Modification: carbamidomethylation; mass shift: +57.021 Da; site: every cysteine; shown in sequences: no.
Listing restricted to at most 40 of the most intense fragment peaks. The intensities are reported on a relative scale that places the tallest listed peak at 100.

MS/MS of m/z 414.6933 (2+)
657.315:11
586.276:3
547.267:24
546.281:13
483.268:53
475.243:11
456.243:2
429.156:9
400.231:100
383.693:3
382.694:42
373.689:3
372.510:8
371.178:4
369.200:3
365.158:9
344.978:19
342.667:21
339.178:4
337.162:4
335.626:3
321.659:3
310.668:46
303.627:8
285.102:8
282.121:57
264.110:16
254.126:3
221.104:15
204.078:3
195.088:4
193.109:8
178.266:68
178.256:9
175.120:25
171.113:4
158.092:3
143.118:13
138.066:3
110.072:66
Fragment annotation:
y1: 175.120
y4: 400.231
y5: 547.267
y6^2+: 342.667
y7^2+: 371.178
b3: 282.121
b4: 429.156
y1-17: 158.092
y5-64: 483.268
y6-64^2+: 310.668
y7-64^2+: 339.178
b3-18: 264.110
b4-64: 365.158
a3: 254.126
precursor-64^2+: 382.694
int GH: 195.088
int HM[Oxidation]: 285.102
imm. H: 110.072
Peptide call: SGHM[Oxidation]PGAR (almost certain)
Elemental formula: C32H53N13O11S | Precursor mass error: +1.5 ppm | Matched intensity: 69% | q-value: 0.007 | Protein: 3-mercaptopyruvate sulfurtransferase (sseA, Q2K9B8) | Location: 195-202 | Taxon: Rhizobium etli | Precursor neutral mass: 827.372 Da | Residues whose order the peaks leave open: P5-A7

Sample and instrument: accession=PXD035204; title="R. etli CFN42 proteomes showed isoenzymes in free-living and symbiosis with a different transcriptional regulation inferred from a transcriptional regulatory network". The analysed material came from Rhizobium etli CFN 42. The protease used was trypsin. Peptides were fragmented with HCD and the spectra were recorded on LTQ.